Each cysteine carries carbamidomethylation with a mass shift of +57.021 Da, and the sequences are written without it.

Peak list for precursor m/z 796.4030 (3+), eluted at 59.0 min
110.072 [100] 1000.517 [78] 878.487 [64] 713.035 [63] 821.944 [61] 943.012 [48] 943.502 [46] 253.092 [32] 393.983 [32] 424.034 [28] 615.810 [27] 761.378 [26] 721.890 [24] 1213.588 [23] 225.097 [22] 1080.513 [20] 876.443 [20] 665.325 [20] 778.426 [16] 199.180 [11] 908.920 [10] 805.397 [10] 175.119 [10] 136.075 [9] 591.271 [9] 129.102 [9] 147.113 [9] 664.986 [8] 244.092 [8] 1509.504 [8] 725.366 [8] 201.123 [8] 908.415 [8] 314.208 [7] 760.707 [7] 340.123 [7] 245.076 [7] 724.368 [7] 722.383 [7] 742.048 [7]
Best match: YSHDELSILVPLQQCCRIR
Posterior probability: 0.90
PTMs: only the fixed ones; Chemical formula: C102H167N31O31S2; Observed mass: 2386.187 Da; Residues whose order the peaks leave open: L9-V10, P11-I18
Marked peaks: 110.072 -> imm H; 136.075 -> imm Y; 175.119 -> y1; 201.123 -> LS internal; 225.097 -> SH internal; 245.076 -> DE internal; 253.092 -> HD internal; 314.208 -> LSI internal; 340.123 -> SHD internal; 615.810 -> y9 2+; 713.035 -> y17 3+; 721.890 -> y11 2+; 742.048 -> y18 3+; 778.426 -> y12 2+; 821.944 -> y13 2+; 878.487 -> y14 2+; 943.012 -> y15 2+; 1000.517 -> y16 2+; 1213.588 -> y9-NH3

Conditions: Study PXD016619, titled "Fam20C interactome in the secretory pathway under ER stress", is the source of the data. The sample under study is from Homo sapiens. Sample details: strain: HepG2; material: cells; genotype: FLAG-tagged Fam20C overexpression; extract: anti-FLAG immunoprecipitation, in-gel digest. The digesting enzyme was trypsin. Instrument: Q Exactive, HCD.